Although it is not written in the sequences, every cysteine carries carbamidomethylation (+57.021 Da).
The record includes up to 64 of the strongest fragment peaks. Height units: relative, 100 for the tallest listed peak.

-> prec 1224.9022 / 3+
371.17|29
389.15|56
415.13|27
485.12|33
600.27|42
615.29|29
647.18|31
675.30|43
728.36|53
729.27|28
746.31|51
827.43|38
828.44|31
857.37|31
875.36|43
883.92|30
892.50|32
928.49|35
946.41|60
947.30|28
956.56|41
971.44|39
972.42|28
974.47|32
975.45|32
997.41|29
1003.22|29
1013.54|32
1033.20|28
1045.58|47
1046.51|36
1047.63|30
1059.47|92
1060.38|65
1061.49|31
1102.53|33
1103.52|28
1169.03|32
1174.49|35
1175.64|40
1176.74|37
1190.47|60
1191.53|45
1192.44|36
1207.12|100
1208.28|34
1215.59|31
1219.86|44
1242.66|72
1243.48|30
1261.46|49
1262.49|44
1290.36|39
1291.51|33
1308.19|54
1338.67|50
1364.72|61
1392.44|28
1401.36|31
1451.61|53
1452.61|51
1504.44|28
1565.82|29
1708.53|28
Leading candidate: MKEEEVEALMAGQEDSNGCINYEAFVKHIMSI
P(correct): 0.90
Runners-up: none close
PTMs: only the fixed ones
Theoretical neutral mass: 3671.6616 Da
Share of listed intensity explained: 40%
Bonds covered: 14 of 31
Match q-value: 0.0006
Protein: Myosin light chain 1/3, skeletal muscle isoform (MYL1, P05976)
Protein positions: 163-194
Organism: Homo sapiens
Order not shown by the fragments: M1-E3, A8-L9, G12-I20, N21-Y22, H28-I32
Peak labels: [(600.27, "y5"), (728.36, "y6 +K"), (827.43, "y7 +V"), (974.47, "y8 +F"), (1045.58, "y9 +A"), (1174.49, "y10 +E"), (1451.61, "y12 +NY"), (389.15, "b3 +MKE"), (647.18, "b5 +EE"), (746.31, "b6 +V"), (875.36, "b7 +E"), (1059.47, "b9 +AL"), (1190.47, "b10 +M"), (1261.46, "b11 +A"), (371.17, "b3-H2O"), (857.37, "b7-H2O"), (946.41, "b8 or b17++"), (1046.51, "y9 isotope"), (1060.38, "b9 isotope"), (1191.53, "b10 isotope"), (1262.49, "b11 isotope"), (1452.61, "y12 isotope")]

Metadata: Species of origin: Homo sapiens. Cleavage enzyme: trypsin. Instrument: Orbitrap Fusion Lumos; fragmentation: HCD. Fragment masses are of low resolution, good to about 0.5 m/z.